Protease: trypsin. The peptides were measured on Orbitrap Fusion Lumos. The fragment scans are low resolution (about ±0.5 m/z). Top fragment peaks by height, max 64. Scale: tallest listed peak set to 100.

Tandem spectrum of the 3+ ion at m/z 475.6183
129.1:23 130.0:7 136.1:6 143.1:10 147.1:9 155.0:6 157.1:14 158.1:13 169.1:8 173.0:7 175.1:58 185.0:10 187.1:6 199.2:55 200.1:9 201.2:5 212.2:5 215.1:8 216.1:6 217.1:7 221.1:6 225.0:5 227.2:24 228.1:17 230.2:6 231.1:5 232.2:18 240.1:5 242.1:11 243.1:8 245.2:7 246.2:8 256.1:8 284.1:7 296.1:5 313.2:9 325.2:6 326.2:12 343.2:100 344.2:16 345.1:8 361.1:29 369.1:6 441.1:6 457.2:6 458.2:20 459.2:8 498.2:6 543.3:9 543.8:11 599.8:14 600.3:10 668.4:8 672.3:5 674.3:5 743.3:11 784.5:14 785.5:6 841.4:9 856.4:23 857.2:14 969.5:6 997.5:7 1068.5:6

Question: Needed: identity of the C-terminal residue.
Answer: R = arginine.

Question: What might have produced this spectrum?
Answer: LLLAGVMLRDPAR
Confidence: very strong, 99%

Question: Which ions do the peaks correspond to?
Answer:
* 157.1 = y1-H2O
* 175.1 = y1
* 199.2 = a2
* 227.2 = b2
* 246.2 = y2
* 284.1 = b6^2
* 325.2 = y3-H2O
* 326.2 = y3-NH3
* 343.2 = y3
* 441.1 = y4-NH3
* 458.2 = y4
* 459.2 = y4 M+1
* 543.3 = y10^2
* 599.8 = y11^2

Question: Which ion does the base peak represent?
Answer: The signal at m/z 343.2 corresponds to y3, namely the last 3 residues (PAR), charge 1+.

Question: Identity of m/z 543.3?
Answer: The identity of the m/z 543.3 peak is y10^2: the last 10 residues (AGVMLRDPAR), charge 2+.

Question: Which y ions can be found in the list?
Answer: y1, y2, y3, y4, y10 and y11.